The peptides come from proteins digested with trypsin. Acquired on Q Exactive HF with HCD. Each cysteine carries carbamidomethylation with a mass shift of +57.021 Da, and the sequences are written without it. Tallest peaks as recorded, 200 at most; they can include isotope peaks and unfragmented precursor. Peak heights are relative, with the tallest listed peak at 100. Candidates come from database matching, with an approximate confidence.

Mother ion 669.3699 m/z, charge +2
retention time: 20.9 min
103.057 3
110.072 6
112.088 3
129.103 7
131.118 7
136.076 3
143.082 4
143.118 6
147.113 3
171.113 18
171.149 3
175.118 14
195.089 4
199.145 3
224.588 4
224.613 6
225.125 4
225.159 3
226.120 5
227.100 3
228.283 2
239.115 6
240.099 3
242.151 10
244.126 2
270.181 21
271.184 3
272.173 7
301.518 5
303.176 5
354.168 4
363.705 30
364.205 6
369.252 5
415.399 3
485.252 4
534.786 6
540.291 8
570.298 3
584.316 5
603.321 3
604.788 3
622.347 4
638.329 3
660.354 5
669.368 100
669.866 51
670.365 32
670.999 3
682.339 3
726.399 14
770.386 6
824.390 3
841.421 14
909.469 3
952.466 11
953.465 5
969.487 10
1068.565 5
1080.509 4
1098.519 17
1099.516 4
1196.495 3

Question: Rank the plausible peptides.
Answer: AVVVQDSPGGRPR
Match confidence: 0.99
Other possibilities: none found

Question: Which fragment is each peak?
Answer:
mz,ion
175.118,y1
272.173,y2
726.399,y7
363.705,y7++
841.421,y8
969.487,y9
485.252,y9++
1068.565,y10
534.786,y10++
584.316,y11++
171.113,b2
270.181,b3
369.252,b4
622.347,y6-NH3
824.390,y8-NH3
952.466,y9-NH3
682.339,b7-NH3
143.118,a2
660.354,precursor-H2O++
669.368,precursor++
171.149,VV-CO internal
199.145,VV internal
112.088,imm(R-NH3)
271.184,b3 iso1
364.205,y7++ iso1
669.866,precursor++ iso1
670.365,precursor++ iso2
953.465,y9-NH3 iso1

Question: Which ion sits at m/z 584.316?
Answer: Assignment for m/z 584.316: y11++, i.e. the last 11 residues (VVQDSPGGRPR), charge 2+.